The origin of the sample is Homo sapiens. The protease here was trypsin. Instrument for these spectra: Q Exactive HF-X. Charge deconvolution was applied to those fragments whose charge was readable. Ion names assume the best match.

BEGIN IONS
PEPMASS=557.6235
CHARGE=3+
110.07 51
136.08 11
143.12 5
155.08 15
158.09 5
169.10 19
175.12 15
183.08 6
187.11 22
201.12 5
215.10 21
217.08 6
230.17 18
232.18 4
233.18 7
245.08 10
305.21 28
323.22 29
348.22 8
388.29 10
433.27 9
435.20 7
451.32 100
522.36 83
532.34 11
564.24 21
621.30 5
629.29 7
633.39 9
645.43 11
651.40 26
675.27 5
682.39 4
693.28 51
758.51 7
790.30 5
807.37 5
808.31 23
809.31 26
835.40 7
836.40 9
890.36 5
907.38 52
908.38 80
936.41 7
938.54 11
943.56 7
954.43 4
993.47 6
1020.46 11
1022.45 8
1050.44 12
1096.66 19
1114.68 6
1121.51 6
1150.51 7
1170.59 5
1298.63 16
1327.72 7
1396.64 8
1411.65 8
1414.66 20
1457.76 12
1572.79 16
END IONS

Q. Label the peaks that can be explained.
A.
mz,ion
136.08,imm Y
187.11,a2
215.10,b2
305.21,intact tag
435.20,internal-RYD
451.32,y1
522.36,y2
564.24,internal-ERYD
629.29,b5
633.39,y3-H2O
651.40,y3
907.38,b7
1020.46,b8
1327.72,y8

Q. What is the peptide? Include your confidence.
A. VDEERYDIEAK[+304.2071]
Match probability: 99%
Other candidates: n/a

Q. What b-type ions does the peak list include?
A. b2, b5, b7 and b8.

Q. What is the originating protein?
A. Troponin I, slow skeletal muscle (TNNI1, P19237), residues 76 to 86 (not unique: other genes encoding it, 1).

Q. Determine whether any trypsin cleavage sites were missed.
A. Missed sites: 1, after R5.